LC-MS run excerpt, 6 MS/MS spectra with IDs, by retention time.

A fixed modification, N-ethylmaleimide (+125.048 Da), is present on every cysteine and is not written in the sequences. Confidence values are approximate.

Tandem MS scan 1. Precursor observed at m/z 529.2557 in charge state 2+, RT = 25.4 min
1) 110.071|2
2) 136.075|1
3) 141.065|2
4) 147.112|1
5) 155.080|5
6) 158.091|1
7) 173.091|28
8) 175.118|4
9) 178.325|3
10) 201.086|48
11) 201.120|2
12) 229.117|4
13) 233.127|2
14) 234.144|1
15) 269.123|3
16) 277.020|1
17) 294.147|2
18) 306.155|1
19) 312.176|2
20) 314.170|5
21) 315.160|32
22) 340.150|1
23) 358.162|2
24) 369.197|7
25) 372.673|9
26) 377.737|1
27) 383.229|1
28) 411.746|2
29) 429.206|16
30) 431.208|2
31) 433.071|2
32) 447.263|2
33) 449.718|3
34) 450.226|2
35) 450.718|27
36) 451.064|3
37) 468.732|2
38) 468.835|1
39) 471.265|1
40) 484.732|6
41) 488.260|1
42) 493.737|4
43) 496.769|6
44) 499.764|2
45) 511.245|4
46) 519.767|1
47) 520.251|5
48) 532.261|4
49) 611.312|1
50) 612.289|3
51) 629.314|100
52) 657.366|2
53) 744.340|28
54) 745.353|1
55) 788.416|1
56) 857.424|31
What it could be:
1. AELDPYGHR - 0.99
Modifications: none
Matched intensity: 75%
Annotation:
1) 110.071|2 [Imm-H]
2) 136.075|1 [Imm-Y]
3) 141.065|2 [n/a]
4) 147.112|1 [n/a]
5) 155.080|5 [n/a]
6) 158.091|1 [y1-NH3]
7) 173.091|28 [a2]
8) 175.118|4 [y1]
9) 178.325|3 [n/a]
10) 201.086|48 [b2]
11) 201.120|2 [n/a]
12) 229.117|4 [LD internal]
13) 233.127|2 [n/a]
14) 234.144|1 [n/a]
15) 269.123|3 [n/a]
16) 277.020|1 [n/a]
17) 294.147|2 [n/a]
18) 306.155|1 [n/a]
19) 312.176|2 [y2]
20) 314.170|5 [b3]
21) 315.160|32 [y5^2+]
22) 340.150|1 [ELD-H2O internal]
23) 358.162|2 [ELD internal]
24) 369.197|7 [y3]
25) 372.673|9 [y6^2+]
26) 377.737|1 [n/a]
27) 383.229|1 [n/a]
28) 411.746|2 [n/a]
29) 429.206|16 [n/a]
30) 431.208|2 [n/a]
31) 433.071|2 [n/a]
32) 447.263|2 [n/a]
33) 449.718|3 [n/a]
34) 450.226|2 [n/a]
35) 450.718|27 [n/a]
36) 451.064|3 [n/a]
37) 468.732|2 [n/a]
38) 468.835|1 [n/a]
39) 471.265|1 [n/a]
40) 484.732|6 [y8-H2O^2+]
41) 488.260|1 [n/a]
42) 493.737|4 [y8^2+]
43) 496.769|6 [n/a]
44) 499.764|2 [n/a]
45) 511.245|4 [n/a]
46) 519.767|1 [n/a]
47) 520.251|5 [precursor-H2O^2+]
48) 532.261|4 [y4]
49) 611.312|1 [n/a]
50) 612.289|3 [y5-NH3]
51) 629.314|100 [y5]
52) 657.366|2 [n/a]
53) 744.340|28 [y6]
54) 745.353|1 [n/a]
55) 788.416|1 [n/a]
56) 857.424|31 [y7]

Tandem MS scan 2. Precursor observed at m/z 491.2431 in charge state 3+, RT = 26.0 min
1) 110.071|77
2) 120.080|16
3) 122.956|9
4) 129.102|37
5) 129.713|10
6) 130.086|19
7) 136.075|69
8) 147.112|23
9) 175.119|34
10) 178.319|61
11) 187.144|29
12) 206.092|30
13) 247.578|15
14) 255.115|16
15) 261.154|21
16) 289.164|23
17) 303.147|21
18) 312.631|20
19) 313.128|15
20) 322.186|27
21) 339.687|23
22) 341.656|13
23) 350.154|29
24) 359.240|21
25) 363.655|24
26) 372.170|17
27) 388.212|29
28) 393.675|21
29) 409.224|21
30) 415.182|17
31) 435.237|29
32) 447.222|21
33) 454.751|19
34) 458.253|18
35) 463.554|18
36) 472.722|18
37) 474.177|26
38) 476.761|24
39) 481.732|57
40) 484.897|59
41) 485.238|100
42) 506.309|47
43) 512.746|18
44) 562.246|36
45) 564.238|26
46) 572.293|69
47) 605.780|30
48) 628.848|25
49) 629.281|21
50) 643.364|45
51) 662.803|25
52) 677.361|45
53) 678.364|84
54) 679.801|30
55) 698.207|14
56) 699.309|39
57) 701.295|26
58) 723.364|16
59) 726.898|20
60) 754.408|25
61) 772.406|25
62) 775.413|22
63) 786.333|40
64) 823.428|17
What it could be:
1. ERYDHQHFALR - 0.90
Modifications: none
Matched intensity: 29%
Annotation:
1) 110.071|77 [Imm-H]
2) 120.080|16 [Imm-F]
3) 122.956|9 [n/a]
4) 129.102|37 [n/a]
5) 129.713|10 [n/a]
6) 130.086|19 [n/a]
7) 136.075|69 [Imm-Y]
8) 147.112|23 [n/a]
9) 175.119|34 [y1]
10) 178.319|61 [n/a]
11) 187.144|29 [n/a]
12) 206.092|30 [n/a]
13) 247.578|15 [n/a]
14) 255.115|16 [n/a]
15) 261.154|21 [n/a]
16) 289.164|23 [n/a]
17) 303.147|21 [n/a]
18) 312.631|20 [n/a]
19) 313.128|15 [n/a]
20) 322.186|27 [y5^2+]
21) 339.687|23 [n/a]
22) 341.656|13 [n/a]
23) 350.154|29 [n/a]
24) 359.240|21 [y3]
25) 363.655|24 [n/a]
26) 372.170|17 [n/a]
27) 388.212|29 [n/a]
28) 393.675|21 [n/a]
29) 409.224|21 [n/a]
30) 415.182|17 [b6^2+]
31) 435.237|29 [n/a]
32) 447.222|21 [n/a]
33) 454.751|19 [y7^2+]
34) 458.253|18 [n/a]
35) 463.554|18 [n/a]
36) 472.722|18 [n/a]
37) 474.177|26 [n/a]
38) 476.761|24 [n/a]
39) 481.732|57 [n/a]
40) 484.897|59 [n/a]
41) 485.238|100 [precursor-H2O^3+]
42) 506.309|47 [y4]
43) 512.746|18 [n/a]
44) 562.246|36 [n/a]
45) 564.238|26 [b4]
46) 572.293|69 [n/a]
47) 605.780|30 [n/a]
48) 628.848|25 [n/a]
49) 629.281|21 [n/a]
50) 643.364|45 [y5]
51) 662.803|25 [n/a]
52) 677.361|45 [n/a]
53) 678.364|84 [n/a]
54) 679.801|30 [n/a]
55) 698.207|14 [n/a]
56) 699.309|39 [n/a]
57) 701.295|26 [b5]
58) 723.364|16 [n/a]
59) 726.898|20 [n/a]
60) 754.408|25 [y6-NH3]
61) 772.406|25 [n/a]
62) 775.413|22 [n/a]
63) 786.333|40 [n/a]
64) 823.428|17 [n/a]
Another precursor seems to contribute: RGPFNLSHDGEGGK/3 at m/z 490.91, with y1 147.112, y3 261.154, y5 447.222, b4 458.253, y6 562.246, b5 572.293, b7 772.406, y8 786.333

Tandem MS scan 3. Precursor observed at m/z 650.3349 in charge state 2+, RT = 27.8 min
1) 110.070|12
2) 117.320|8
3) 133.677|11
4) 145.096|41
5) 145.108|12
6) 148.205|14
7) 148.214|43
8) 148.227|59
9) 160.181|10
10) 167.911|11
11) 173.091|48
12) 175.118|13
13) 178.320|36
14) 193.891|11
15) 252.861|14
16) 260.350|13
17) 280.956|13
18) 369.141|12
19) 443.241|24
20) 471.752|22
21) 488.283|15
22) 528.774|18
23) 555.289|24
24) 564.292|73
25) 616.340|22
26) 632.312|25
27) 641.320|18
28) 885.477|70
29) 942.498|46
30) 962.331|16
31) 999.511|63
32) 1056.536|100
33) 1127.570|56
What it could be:
1. TAAGGGPTAQEALR - 0.99
Modifications: none
Matched intensity: 67%
Annotation:
1) 110.070|12 [n/a]
2) 117.320|8 [n/a]
3) 133.677|11 [n/a]
4) 145.096|41 [a2]
5) 145.108|12 [n/a]
6) 148.205|14 [n/a]
7) 148.214|43 [n/a]
8) 148.227|59 [n/a]
9) 160.181|10 [n/a]
10) 167.911|11 [n/a]
11) 173.091|48 [b2]
12) 175.118|13 [y1]
13) 178.320|36 [n/a]
14) 193.891|11 [n/a]
15) 252.861|14 [n/a]
16) 260.350|13 [n/a]
17) 280.956|13 [n/a]
18) 369.141|12 [n/a]
19) 443.241|24 [y8^2+]
20) 471.752|22 [y9^2+]
21) 488.283|15 [y4]
22) 528.774|18 [y11^2+]
23) 555.289|24 [y12-H2O^2+]
24) 564.292|73 [y12^2+]
25) 616.340|22 [y5]
26) 632.312|25 [n/a]
27) 641.320|18 [precursor-H2O^2+]
28) 885.477|70 [y8]
29) 942.498|46 [y9]
30) 962.331|16 [n/a]
31) 999.511|63 [y10]
32) 1056.536|100 [y11]
33) 1127.570|56 [y12]

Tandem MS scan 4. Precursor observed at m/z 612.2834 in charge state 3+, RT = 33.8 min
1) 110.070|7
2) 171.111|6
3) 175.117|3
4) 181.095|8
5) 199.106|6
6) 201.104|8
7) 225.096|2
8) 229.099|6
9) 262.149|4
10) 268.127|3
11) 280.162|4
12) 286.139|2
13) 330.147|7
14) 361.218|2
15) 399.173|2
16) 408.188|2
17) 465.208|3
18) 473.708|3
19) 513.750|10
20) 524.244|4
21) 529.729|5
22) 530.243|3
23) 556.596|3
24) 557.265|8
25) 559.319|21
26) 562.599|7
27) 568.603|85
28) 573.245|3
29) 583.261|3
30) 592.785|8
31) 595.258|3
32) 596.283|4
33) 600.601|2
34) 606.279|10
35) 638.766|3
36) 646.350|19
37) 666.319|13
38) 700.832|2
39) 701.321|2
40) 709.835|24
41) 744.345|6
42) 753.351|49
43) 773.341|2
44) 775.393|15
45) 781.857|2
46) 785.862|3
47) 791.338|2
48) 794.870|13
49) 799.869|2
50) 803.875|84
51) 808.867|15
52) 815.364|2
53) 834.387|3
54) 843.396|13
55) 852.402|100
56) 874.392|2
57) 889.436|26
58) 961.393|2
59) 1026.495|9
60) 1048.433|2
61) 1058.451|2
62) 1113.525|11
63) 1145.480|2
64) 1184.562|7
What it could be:
1. MPTSSFASHNESPTVSR - 0.99
Modifications: none
Matched intensity: 88%
Taxon: Rhodotorula toruloides
Annotation:
1) 110.070|7 [Imm-H]
2) 171.111|6 [PT-CO internal]
3) 175.117|3 [y1]
4) 181.095|8 [PT-H2O internal]
5) 199.106|6 [PT internal]
6) 201.104|8 [a2]
7) 225.096|2 [SH internal]
8) 229.099|6 [b2]
9) 262.149|4 [y2]
10) 268.127|3 [PTS-H2O internal]
11) 280.162|4 [y5^2+]
12) 286.139|2 [PTS internal]
13) 330.147|7 [b3]
14) 361.218|2 [y3]
15) 399.173|2 [b4-H2O]
16) 408.188|2 [n/a]
17) 465.208|3 [n/a]
18) 473.708|3 [b9^2+]
19) 513.750|10 [y9^2+]
20) 524.244|4 [n/a]
21) 529.729|5 [n/a]
22) 530.243|3 [n/a]
23) 556.596|3 [n/a]
24) 557.265|8 [y10^2+]
25) 559.319|21 [y5]
26) 562.599|7 [n/a]
27) 568.603|85 [y16^3+]
28) 573.245|3 [n/a]
29) 583.261|3 [n/a]
30) 592.785|8 [y11^2+]
31) 595.258|3 [n/a]
32) 596.283|4 [n/a]
33) 600.601|2 [n/a]
34) 606.279|10 [precursor-H2O^3+]
35) 638.766|3 [b12^2+]
36) 646.350|19 [y6]
37) 666.319|13 [y12^2+]
38) 700.832|2 [y13-H2O^2+]
39) 701.321|2 [y13-NH3^2+]
40) 709.835|24 [y13^2+]
41) 744.345|6 [y14-H2O^2+]
42) 753.351|49 [y14^2+]
43) 773.341|2 [n/a]
44) 775.393|15 [y7]
45) 781.857|2 [n/a]
46) 785.862|3 [n/a]
47) 791.338|2 [b8-H2O]
48) 794.870|13 [y15-H2O^2+]
49) 799.869|2 [n/a]
50) 803.875|84 [y15^2+]
51) 808.867|15 [n/a]
52) 815.364|2 [n/a]
53) 834.387|3 [n/a]
54) 843.396|13 [y16-H2O^2+]
55) 852.402|100 [y16^2+]
56) 874.392|2 [n/a]
57) 889.436|26 [y8]
58) 961.393|2 [n/a]
59) 1026.495|9 [y9]
60) 1048.433|2 [n/a]
61) 1058.451|2 [n/a]
62) 1113.525|11 [y10]
63) 1145.480|2 [n/a]
64) 1184.562|7 [y11]

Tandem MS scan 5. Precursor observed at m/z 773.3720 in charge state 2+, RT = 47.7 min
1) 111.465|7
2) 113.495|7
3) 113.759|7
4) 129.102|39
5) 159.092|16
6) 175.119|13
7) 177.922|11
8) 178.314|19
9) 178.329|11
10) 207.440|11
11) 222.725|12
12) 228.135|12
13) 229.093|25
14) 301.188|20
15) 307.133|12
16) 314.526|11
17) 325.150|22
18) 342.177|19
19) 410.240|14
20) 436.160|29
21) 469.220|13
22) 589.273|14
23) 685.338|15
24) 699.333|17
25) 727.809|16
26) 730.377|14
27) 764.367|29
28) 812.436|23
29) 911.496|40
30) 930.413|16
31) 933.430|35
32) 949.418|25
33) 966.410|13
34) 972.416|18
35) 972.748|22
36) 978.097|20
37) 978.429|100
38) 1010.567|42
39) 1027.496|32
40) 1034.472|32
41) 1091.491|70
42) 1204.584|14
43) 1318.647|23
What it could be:
1. LNGGLGTTM(+15.99)GCVGPK - 0.99
Modifications: oxidation on M9
Matched intensity: 38%
Annotation:
1) 111.465|7 [n/a]
2) 113.495|7 [n/a]
3) 113.759|7 [n/a]
4) 129.102|39 [y1-H2O]
5) 159.092|16 [n/a]
6) 175.119|13 [n/a]
7) 177.922|11 [n/a]
8) 178.314|19 [n/a]
9) 178.329|11 [n/a]
10) 207.440|11 [n/a]
11) 222.725|12 [n/a]
12) 228.135|12 [b2]
13) 229.093|25 [NGG internal]
14) 301.188|20 [y3]
15) 307.133|12 [n/a]
16) 314.526|11 [n/a]
17) 325.150|22 [b4-NH3]
18) 342.177|19 [b4]
19) 410.240|14 [n/a]
20) 436.160|29 [n/a]
21) 469.220|13 [n/a]
22) 589.273|14 [n/a]
23) 685.338|15 [y6]
24) 699.333|17 [n/a]
25) 727.809|16 [n/a]
26) 730.377|14 [n/a]
27) 764.367|29 [precursor-H2O^2+]
28) 812.436|23 [n/a]
29) 911.496|40 [n/a]
30) 930.413|16 [n/a]
31) 933.430|35 [y8]
32) 949.418|25 [n/a]
33) 966.410|13 [n/a]
34) 972.416|18 [n/a]
35) 972.748|22 [n/a]
36) 978.097|20 [n/a]
37) 978.429|100 [n/a]
38) 1010.567|42 [n/a]
39) 1027.496|32 [y10-CH4SO]
40) 1034.472|32 [y9]
41) 1091.491|70 [y10]
42) 1204.584|14 [y11]
43) 1318.647|23 [n/a]

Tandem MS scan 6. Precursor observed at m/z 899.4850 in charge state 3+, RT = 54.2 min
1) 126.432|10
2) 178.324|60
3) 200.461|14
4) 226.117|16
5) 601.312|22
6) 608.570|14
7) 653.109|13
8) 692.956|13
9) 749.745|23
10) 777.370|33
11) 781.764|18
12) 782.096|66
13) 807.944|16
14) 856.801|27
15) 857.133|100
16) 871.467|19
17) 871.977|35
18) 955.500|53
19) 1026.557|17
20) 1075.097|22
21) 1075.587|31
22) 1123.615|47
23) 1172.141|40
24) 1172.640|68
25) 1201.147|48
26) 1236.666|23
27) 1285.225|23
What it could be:
1. GAPAGPPPPPQRHPLSLAPSAVPPMTR - 0.90
Modifications: none
Matched intensity: 38%
Annotation:
1) 126.432|10 [n/a]
2) 178.324|60 [n/a]
3) 200.461|14 [n/a]
4) 226.117|16 [b3]
5) 601.312|22 [y5]
6) 608.570|14 [n/a]
7) 653.109|13 [n/a]
8) 692.956|13 [n/a]
9) 749.745|23 [n/a]
10) 777.370|33 [n/a]
11) 781.764|18 [n/a]
12) 782.096|66 [n/a]
13) 807.944|16 [n/a]
14) 856.801|27 [y25^3+]
15) 857.133|100 [n/a]
16) 871.467|19 [b18^2+]
17) 871.977|35 [n/a]
18) 955.500|53 [y9]
19) 1026.557|17 [y10]
20) 1075.097|22 [y20^2+]
21) 1075.587|31 [n/a]
22) 1123.615|47 [b12]
23) 1172.141|40 [y22^2+]
24) 1172.640|68 [y22^2+ 13C]
25) 1201.147|48 [n/a]
26) 1236.666|23 [n/a]
27) 1285.225|23 [n/a]

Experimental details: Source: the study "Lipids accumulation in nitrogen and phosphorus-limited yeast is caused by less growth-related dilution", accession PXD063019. Organisms in this study: Yarrowia lipolytica and Rhodotorula toruloides. Experimental condition: strain: IFO0880; material: cells; method: label-free data-dependent acquisition, Orbitrap Fusion Lumos. Protease for the digest: trypsin. Acquired with HCD fragmentation.